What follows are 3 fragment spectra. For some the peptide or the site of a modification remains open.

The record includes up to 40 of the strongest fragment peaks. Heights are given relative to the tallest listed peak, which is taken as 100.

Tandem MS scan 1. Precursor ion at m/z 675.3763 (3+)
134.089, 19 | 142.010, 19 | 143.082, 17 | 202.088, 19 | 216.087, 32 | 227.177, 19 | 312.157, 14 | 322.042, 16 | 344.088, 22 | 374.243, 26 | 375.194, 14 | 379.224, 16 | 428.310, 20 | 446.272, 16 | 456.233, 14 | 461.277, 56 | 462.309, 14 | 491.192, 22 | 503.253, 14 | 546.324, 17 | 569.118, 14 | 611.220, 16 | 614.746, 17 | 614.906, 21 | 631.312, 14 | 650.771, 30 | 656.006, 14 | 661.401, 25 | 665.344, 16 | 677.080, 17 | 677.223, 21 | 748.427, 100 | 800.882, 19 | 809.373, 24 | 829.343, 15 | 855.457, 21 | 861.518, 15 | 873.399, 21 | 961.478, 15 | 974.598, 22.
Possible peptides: {"VSYIDSSGIGALISSLSNLK": "90%"}
Matched intensity: 35% | Bonds covered: 7 of 19 | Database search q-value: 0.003
Peak identities:
- y3+, 374.24
- internal-SSLS, 375.19
- y4+, 461.28
- y6+, 661.40
- y7+, 748.43
- b8+, 809.37
- y8+, 861.52
- b10-H2O+, 961.48
- y9+, 974.60

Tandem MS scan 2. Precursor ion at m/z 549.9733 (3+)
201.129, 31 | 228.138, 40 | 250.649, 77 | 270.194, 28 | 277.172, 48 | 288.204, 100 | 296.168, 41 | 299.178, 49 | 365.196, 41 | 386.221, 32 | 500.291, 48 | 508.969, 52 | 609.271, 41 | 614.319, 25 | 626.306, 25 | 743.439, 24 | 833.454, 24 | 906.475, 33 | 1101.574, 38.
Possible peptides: {"AINHLDEIKNPDLR": "90%"}
Matched intensity: 50% | Bonds covered: 5 of 13 | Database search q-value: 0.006
Peak identities:
- y4++, 250.65
- y2-H2O+, 270.19
- y2+, 288.20
- b3+, 299.18
- internal-INH, 365.20
- y4+, 500.29
- y5+, 614.32
- b8+, 906.48

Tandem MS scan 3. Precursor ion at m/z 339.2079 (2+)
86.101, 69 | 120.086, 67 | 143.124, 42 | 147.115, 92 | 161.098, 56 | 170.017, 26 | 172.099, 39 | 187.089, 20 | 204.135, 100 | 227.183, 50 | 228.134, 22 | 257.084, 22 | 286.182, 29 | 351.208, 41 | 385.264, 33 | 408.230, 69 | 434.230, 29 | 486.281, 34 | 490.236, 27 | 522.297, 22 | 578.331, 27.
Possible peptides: {"VGIGFGK": "45%", "VGLGFGK": "45%"}
Peak identities, taking the likeliest candidate:
- y1+, 147.12
- y2+, 204.14
- y3+, 351.21
- y4+, 408.23
- y6+, 578.33

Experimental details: The study catalogues the global proteome of the saprophytic spirochete Leptospira biflexa serovar Patoc strain Patoc 1 (Paris). It compares the proteome with that of pathogenic Leptospira interrogans by orthology analysis. The runs are gel sections of SDS-PAGE lanes of L. biflexa protein samples. The sample: organism: Leptospira biflexa; strain: serovar Patoc strain Patoc 1 (Paris); fraction: gel section 10. The digest was prepared with trypsin. Instrument of acquisition: Q Exactive.